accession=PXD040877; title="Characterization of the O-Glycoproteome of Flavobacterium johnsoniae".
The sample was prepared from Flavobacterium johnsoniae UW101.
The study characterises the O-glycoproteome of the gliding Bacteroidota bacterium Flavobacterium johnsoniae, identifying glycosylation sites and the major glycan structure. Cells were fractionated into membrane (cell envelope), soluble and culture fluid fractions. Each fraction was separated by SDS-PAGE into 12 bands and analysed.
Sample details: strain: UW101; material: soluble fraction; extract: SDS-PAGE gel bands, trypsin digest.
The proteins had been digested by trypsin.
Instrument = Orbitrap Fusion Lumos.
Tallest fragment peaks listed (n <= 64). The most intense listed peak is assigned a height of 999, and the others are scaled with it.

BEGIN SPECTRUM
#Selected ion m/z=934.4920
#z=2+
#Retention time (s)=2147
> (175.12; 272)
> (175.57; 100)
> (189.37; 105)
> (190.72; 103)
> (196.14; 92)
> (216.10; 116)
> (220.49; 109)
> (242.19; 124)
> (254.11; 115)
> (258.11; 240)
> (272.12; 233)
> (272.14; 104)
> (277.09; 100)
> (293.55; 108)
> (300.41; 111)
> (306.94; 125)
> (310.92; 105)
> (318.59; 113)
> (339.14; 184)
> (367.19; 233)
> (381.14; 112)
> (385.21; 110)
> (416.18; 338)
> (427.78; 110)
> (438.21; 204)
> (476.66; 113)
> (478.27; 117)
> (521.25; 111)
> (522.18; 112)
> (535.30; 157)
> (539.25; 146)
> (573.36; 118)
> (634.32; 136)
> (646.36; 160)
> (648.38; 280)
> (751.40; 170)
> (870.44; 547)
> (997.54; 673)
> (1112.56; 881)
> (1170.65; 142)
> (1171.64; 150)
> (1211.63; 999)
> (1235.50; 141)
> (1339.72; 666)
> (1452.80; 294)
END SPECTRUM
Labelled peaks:
175.12 → y(1)
478.27 → y(4)
535.30 → y(5)
648.38 → y(6)
997.54 → y(9)
1112.56 → y(10)
1211.63 → y(11)
1339.72 → y(12)
1452.80 → y(13)
416.18 → b(4)
216.10 → int. SQ
242.19 → int. LK
258.11 → int. QE
Ranking:
- ASQELKVDSYVIGGFVR - very strong
PTMs: none; Calculated monoisotopic mass: 1866.9840 Da; Explained intensity: 53%; Neutral mass: 1866.969 Da; Order taken from the database: A1-E4, S9-V11, G14-V16